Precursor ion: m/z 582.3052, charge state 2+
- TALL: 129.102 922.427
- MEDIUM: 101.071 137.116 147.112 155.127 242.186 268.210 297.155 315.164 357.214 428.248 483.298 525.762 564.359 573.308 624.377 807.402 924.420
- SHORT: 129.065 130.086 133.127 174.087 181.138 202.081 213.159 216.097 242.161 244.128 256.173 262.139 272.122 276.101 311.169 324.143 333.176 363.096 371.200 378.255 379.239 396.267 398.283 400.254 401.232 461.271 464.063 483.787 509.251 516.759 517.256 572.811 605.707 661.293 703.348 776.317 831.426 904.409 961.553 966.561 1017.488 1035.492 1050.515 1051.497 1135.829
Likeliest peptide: IKDSC(+57.02)VKADK
Assignment confidence: high
Alternatives: nothing close
Formula: C48H86N14O17S | Theoretical neutral mass: 1162.6016 Da | Share of listed intensity explained: 59% | Protein's organism: Homo sapiens | Measured neutral mass: 1162.596 Da | Stretches of unproven order: S4-V6
Fragment ions: 129.102 y1-H2O, 130.086 y1-NH3, 147.112 y1, 242.186 b2, 244.128 y2-H2O, 262.139 y2, 315.164 y3-H2O, 333.176 y3, 357.214 b3, 363.096 int(DSC(+57.02)), 461.271 y4, 509.251 b9^2, 516.759 y9-H2O^2, 517.256 y9-NH3^2, 525.762 y9^2, 573.308 parent-H2O^2, 703.348 b6, 807.402 y7, 831.426 b7, 904.409 y8-H2O, 922.427 y8, 1017.488 b9, 1050.515 y9

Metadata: Source organism: Homo sapiens. Sample conditions: extract: whole proteome; method: triplex SILAC (light/medium/heavy), basic reversed-phase fractionation, Q Exactive; silac mix: light lenalidomide 1 uM, medium lenalidomide 10 uM, heavy DMSO; fraction: 08. Digestion was done with trypsin. Acquired with HCD fragmentation.